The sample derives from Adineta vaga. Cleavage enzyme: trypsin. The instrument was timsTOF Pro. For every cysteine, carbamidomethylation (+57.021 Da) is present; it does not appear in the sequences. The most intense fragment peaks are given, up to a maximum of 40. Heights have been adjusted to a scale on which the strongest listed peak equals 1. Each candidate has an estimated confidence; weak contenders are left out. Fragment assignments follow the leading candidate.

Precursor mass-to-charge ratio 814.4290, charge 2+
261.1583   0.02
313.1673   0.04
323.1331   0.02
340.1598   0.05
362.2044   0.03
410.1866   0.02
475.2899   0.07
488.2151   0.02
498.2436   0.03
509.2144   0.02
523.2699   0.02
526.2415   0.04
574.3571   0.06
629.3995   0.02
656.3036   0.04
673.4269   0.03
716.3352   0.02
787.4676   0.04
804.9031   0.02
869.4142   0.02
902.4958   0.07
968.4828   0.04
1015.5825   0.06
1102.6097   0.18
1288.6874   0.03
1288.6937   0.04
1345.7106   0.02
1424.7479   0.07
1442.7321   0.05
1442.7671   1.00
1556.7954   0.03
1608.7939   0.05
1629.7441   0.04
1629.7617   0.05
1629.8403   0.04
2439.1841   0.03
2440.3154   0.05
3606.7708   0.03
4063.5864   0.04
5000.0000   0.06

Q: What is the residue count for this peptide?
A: The peptide has 15 residues.

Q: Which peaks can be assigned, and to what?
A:
  261.1583 y2
  362.2044 y3
  475.2899 y4
  574.3571 y5
  673.4269 y6
  787.4676 y7
  902.4958 y8
  1015.5825 y9
  1102.6097 y10
  1288.6874 y11
  1345.7106 y12
  1442.7671 y13
  1556.7954 y14
  340.1598 b4
  526.2415 b5
  1424.7479 y13-H2O
  323.1331 b4-NH3
  509.2144 b5-NH3
  498.2436 a5
  656.3036 internal-PGWSLD

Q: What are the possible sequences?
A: ANPGWSLDNVVLTNK
Match probability: 99%

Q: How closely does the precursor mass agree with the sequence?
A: The calculated value is m/z 814.4256, and the resulting error is +4.2 ppm.

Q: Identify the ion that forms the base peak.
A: Peak m/z 1442.7671 -> y13: the last 13 residues (PGWSLDNVVLTNK), charge 1+.

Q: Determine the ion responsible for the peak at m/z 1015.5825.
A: The peak at m/z 1015.5825 is y9: the last 9 residues (LDNVVLTNK), charge 1+.

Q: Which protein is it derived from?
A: AAA+ ATPase domain-containing protein (XAT740_LOCUS13847, A0A814HN76, Adineta ricciae), residues 4594 to 4608; the same sequence is also encoded elsewhere (other genes: 2).